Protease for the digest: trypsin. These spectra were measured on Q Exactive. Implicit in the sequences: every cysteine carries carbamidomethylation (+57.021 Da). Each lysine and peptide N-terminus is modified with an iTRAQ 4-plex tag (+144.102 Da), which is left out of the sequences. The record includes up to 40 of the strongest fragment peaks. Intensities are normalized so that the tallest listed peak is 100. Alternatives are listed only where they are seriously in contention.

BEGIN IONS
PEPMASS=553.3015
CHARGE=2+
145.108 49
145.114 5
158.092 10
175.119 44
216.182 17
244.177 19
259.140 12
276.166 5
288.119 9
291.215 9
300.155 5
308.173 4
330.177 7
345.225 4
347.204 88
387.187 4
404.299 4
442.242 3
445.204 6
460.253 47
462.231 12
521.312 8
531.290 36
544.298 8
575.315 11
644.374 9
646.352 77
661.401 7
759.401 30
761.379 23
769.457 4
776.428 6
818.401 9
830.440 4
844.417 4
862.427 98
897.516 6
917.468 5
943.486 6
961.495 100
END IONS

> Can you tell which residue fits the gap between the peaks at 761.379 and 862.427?
gap=101.048; residue=threonine (T); residue mass=101.048

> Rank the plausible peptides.
VTDALN[+0.9840]ATR
Probability: 0.99

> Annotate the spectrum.
175.119: y1
276.166: y2
347.204: y3
462.231: y4
575.315: y5
646.352: y6
761.379: y7
862.427: y8
244.177: b1
345.225: b2
460.253: b3
531.290: b4
644.374: b5
759.401: b6
830.440: b7
158.092: y1-17
259.140: y2-17
330.177: y3-17
445.204: y4-17
844.417: y8-18
442.242: b3-18
216.182: a1
544.298: p-18^2+
288.119: internal-TDA
300.155: internal-DAL
145.108: cleaved tag

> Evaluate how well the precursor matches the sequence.
The mass error is -1.1 ppm, as the calculated m/z is 553.3021.